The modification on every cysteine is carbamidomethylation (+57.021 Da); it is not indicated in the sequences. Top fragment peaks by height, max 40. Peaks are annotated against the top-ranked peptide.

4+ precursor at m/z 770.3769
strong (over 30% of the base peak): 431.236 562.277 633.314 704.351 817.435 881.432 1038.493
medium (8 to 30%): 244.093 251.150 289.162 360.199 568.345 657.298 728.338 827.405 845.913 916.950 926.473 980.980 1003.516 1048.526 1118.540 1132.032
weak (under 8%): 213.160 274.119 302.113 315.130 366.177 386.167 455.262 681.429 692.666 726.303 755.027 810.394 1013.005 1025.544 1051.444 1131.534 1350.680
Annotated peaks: y_3 at 289.162, y_4 at 360.199, y_5 at 431.236, y_6 at 562.277, y_7 at 633.314, y_8 at 704.351, y_9 at 817.435, y_10 at 1003.516, y_11 at 1118.540, b_2 at 251.150, b_3 at 366.177, b_6 at 657.298, b_7 at 728.338, b_8 at 827.405, b_9 at 926.473, b_10 at 1025.544, b_13 at 1350.680, b_16(2+) at 810.394, b_17(2+) at 845.913, b_18(2+) at 881.432, b_19(2+) at 916.950, b_20(2+) at 980.980, b_21(2+) at 1038.493, b_21(3+) at 692.666, b_22(2+) at 1131.534, internal QD at 244.093, internal DW-28 at 274.119, internal DW at 302.113, internal AQD at 315.130, internal AAQD at 386.167, b_22(2+) 13C at 1132.032
Top hit: LHDAGYAVVVTHSPGN(+0.98)AAAQDWLAAMAAGGR (0.95)
Mods: deamidation on N16; Explained intensity: 90%; Bond coverage: 21 of 30; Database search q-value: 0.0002; Observed mass: 3077.478 Da

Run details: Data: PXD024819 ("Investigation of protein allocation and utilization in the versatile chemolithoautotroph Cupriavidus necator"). The sample was sourced from Cupriavidus necator H16. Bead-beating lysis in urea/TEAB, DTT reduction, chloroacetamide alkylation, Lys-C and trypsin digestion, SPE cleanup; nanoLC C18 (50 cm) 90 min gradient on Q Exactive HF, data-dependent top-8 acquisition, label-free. Sample conditions: strain: H16 (DSM 428); genome: GCA_000009285.2; material: whole cells; setting: chemostat steady state; medium: minimal medium, ammonium limitation (fructose carbon source); dilution rate: 0.25 per hour. The enzyme used for digestion was trypsin. Fragmentation was carried out by HCD, with Q Exactive HF as the instrument.